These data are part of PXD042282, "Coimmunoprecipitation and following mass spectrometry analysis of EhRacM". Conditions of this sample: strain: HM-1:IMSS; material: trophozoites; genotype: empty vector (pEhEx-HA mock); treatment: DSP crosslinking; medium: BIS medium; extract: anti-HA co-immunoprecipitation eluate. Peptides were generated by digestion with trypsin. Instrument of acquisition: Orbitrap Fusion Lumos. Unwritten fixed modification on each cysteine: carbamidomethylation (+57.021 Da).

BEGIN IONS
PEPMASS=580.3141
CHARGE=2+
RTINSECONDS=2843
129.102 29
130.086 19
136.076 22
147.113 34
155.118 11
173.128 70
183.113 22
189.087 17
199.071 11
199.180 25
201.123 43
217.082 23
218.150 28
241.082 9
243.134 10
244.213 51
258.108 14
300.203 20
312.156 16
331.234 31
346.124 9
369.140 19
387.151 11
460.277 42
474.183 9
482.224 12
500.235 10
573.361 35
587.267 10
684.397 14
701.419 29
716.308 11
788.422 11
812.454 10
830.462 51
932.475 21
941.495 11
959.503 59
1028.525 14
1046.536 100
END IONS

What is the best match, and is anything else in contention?
LSEEQIELAK, 99%

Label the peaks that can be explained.
129.10 is y(1)-H2O+, 130.09 is y(1)-NH3+, 147.11 is y(1)+, 173.13 is a(2)+, 183.11 is b(2)-H2O+, 189.09 is internal SE-CO, 199.07 is internal SE-H2O, 201.12 is b(2)+, 217.08 is internal SE, 218.15 is y(2)+, 243.13 is internal IE, 258.11 is internal EQ, 312.16 is b(3)-H2O+, 331.23 is y(3)+, 346.12 is internal SEE, 369.14 is internal EEQ-H2O, 387.15 is internal EEQ, 460.28 is y(4)+, 474.18 is internal SEEQ, 500.24 is internal EEQI, 573.36 is y(5)+, 587.27 is b(5)+, 684.40 is y(6)-NH3+, 701.42 is y(6)+, 812.45 is y(7)-H2O+, 830.46 is y(7)+, 941.50 is y(8)-H2O+, 959.50 is y(8)+, 1028.53 is y(9)-H2O+, 1046.54 is y(9)+

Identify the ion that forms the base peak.
At m/z 1046.536 the ion is y(9)+, which denotes the last 9 residues (SEEQIELAK), charge 1+.

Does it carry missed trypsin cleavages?
No.

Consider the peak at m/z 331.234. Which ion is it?
Assignment for m/z 331.234: y(3)+, i.e. the last 3 residues (LAK), charge 1+.